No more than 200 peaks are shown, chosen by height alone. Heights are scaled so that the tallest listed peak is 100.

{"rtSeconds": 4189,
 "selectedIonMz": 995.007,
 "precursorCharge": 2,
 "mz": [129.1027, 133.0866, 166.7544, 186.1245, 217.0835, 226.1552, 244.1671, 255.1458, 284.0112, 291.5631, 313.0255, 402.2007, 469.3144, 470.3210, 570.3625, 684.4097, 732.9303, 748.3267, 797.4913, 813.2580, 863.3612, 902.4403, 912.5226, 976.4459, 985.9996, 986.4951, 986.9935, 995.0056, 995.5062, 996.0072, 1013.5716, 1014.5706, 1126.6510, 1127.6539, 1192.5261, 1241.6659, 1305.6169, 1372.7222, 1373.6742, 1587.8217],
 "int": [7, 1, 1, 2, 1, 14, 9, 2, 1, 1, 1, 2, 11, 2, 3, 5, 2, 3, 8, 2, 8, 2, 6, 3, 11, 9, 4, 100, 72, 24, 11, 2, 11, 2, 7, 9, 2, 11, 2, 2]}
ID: GKSESQMDITDINTPKPK
P(correct): 99%
Calculated monoisotopic mass: 1987.9885 Da
Matched intensity: 97%
Species: Homo sapiens
Observed mass: 1987.999 Da
Order not fixed by the main ion series: G1-K2, S3-E4, S5-Q6, P15-K16, P17-K18
Annotated peaks: y1-H2O 129.1027, b2 186.1245, int(SE) 217.0835, y2-H2O 226.1552, y2 244.1671, b3-H2O 255.1458, b4 402.2007, y4 469.3144, y4 isotope 470.3210, y5 570.3625, y6 684.4097, b7 748.3267, y7 797.4913, b8 863.3612, y16++ 902.4403, y8 912.5226, b9 976.4459, precursor-H2O++ 985.9996, precursor-H2O++ isotope 986.4951, precursor-H2O++ 2nd isotope 986.9935, precursor++ 995.0056, precursor++ isotope 995.5062, precursor++ 2nd isotope 996.0072, y9 1013.5716, y9 isotope 1014.5706, y10 1126.6510, y10 isotope 1127.6539, b11 1192.5261, y11 1241.6659, b12 1305.6169, y12 1372.7222, y14 1587.8217

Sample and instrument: The sample derives from Homo sapiens. Protein cleavage by trypsin. MS2 fragmentation method: HCD.